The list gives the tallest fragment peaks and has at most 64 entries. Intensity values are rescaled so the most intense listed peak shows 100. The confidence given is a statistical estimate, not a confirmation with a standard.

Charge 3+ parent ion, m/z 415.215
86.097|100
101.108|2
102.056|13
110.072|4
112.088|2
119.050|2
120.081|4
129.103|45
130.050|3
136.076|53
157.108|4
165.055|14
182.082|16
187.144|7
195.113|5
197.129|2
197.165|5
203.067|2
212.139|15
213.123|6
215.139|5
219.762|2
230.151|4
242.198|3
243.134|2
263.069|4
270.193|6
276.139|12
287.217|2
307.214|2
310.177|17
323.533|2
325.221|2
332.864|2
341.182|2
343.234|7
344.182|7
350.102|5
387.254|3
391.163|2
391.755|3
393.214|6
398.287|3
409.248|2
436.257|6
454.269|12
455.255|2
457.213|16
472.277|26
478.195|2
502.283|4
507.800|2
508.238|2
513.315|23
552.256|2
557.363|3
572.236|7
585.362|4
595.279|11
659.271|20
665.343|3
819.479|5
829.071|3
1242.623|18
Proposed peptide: KTIEISDM(ox)KY [99%]
Modifications: oxidation on M8 | Source protein: Ankyrin repeat and BTB/POZ domain-containing protein 2 (ABTB2, Q8N961) | Location: 886-895 | Precursor neutral mass: 1242.623 Da | Stretches of unproven order: K1-T2
Peak assignments:
86.097,imm L/I
101.108,a1
102.056,imm E
136.076,imm Y
182.082,y1
187.144,TI-CO internal
197.129,TI-H2O internal
203.067,SD internal
212.139,b2-H2O
213.123,b2-NH3
215.139,TI internal
230.151,b2
243.134,IE internal
263.069,DM(ox) internal
276.139,M(ox)K internal
310.177,y2
325.221,b3-H2O
343.234,b3
344.182,TIE internal
350.102,SDM(ox) internal
391.163,DM(ox)K internal
393.214,y3-CH4SO
454.269,b4-H2O
455.255,b4-NH3
457.213,y3
472.277,b4
478.195,SDM(ox)K internal
508.238,y4-CH4SO
557.363,a5
572.236,y4
585.362,b5
659.271,y5

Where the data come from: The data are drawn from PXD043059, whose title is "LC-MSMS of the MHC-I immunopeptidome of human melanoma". Sample species: Homo sapiens. The sample: extract: MHC class I immunoprecipitated peptides. No digest: the peptides were measured without adding a protease. Recorded on orbitrap.